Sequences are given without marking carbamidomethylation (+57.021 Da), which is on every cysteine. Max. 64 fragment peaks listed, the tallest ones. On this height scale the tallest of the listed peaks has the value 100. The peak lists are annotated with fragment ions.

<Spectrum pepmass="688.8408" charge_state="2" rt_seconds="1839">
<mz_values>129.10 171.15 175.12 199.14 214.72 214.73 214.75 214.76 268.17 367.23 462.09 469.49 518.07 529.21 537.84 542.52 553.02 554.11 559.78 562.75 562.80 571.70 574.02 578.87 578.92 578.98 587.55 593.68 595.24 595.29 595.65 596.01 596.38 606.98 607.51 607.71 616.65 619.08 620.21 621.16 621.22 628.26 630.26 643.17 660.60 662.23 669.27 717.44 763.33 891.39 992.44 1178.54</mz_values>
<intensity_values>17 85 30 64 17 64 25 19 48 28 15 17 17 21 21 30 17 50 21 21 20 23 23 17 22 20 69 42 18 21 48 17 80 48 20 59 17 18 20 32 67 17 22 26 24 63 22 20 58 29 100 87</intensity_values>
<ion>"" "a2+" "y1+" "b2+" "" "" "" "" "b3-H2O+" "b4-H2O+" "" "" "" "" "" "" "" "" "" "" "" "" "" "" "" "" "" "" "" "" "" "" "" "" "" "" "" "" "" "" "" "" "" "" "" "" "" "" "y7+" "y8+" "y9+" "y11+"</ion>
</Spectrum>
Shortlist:
#1 VVSVTQNSGSENR: highly likely, 90%
Modified residues: none
Chemical formula: C54H93N19O23
Precursor error: -1.5 ppm
Matched intensity: 29%
Bond coverage: 5 of 12
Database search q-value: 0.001
Observed mass: 1375.667 Da
Residues whose order the peaks leave open: S3-V4, N7-N12

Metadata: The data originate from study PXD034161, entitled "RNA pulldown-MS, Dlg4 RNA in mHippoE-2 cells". The sample was taken from Mus musculus. Recorded for this sample: strain: mHippoE-2; material: hippocampal cell line lysate; extract: RNA pulldown, streptavidin-agarose, biotin elution. Digestion enzyme: trypsin. The instrument in this experiment was Q Exactive HF.